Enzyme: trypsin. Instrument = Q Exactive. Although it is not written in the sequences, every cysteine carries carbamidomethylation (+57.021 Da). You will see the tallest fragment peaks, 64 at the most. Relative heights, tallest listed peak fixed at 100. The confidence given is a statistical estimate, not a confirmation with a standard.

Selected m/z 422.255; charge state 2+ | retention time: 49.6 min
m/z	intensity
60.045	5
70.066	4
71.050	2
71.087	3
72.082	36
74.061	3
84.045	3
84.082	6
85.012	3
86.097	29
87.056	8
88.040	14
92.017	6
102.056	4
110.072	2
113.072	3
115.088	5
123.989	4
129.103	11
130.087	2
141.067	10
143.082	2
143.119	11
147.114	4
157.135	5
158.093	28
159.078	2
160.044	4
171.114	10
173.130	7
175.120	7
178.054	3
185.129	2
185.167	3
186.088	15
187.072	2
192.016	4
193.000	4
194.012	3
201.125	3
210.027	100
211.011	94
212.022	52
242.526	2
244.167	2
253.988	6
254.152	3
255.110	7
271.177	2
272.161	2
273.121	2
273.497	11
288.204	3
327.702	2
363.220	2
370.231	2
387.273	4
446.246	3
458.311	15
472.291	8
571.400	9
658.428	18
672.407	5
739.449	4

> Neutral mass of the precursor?
842.495 Da, calculated as (m/z − 1.00728) × 2.

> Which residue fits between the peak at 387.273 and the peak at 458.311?
The residue mass of alanine (A) is 71.037, which matches the gap of 71.038.

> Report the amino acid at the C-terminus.
R, arginine.

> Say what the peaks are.
175.120 y1; 288.204 y2; 387.273 y3; 458.311 y4; 571.400 y5; 658.428 y6; 186.088 b2; 273.121 b3; 271.177 y2-17; 255.110 b3-18; 87.056 a1; 158.093 a2; 254.152 int(ASI-18); 272.161 int(ASI); 60.045 immonium S; 72.082 immonium V; 86.097 immonium L/I

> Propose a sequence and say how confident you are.
NASIAVLR [very high, 99%]

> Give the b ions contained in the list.
b2 and b3.